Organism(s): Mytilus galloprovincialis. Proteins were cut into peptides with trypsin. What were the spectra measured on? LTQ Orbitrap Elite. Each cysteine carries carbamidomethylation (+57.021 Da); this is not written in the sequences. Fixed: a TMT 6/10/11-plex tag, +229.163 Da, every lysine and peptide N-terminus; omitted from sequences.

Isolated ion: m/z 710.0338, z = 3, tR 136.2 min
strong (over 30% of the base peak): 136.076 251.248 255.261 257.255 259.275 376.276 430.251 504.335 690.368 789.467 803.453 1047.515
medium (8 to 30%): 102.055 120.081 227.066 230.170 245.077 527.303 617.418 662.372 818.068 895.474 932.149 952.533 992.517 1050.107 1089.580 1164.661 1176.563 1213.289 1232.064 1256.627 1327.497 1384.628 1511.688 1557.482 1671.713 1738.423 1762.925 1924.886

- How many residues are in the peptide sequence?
  Peptide length = 14 residues.

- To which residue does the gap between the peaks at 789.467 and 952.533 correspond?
  Measured gap 163.066 versus residue mass 163.063: a match to tyrosine (Y).

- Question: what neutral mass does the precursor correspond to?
  2127.080 Da, the result of (m/z minus 1.00728) times 3.

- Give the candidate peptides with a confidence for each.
  AEPYLEDEYGDIQK, high, 99%

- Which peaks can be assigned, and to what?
  - immonium E, 102.055
- immonium Y, 136.076
- internal ED-H2O, 227.066
- intact tag, 230.170
- internal ED, 245.077
- y1, 376.276
- b2, 430.251
- y2, 504.335
- b3, 527.303
- y3, 617.418
- a4, 662.372
- b4, 690.368
- y5, 789.467
- b5, 803.453
- y6, 952.533
- b7, 1047.515
- b8, 1176.563
- b11, 1511.688

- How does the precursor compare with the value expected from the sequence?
  Theory gives m/z 710.0332; the error is then +0.8 ppm.

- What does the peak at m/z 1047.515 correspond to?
  m/z 1047.515 is b7: the first 7 residues (AEPYLED), charge 1+.

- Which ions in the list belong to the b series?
  b2, b3, b4, b5, b7, b8 and b11.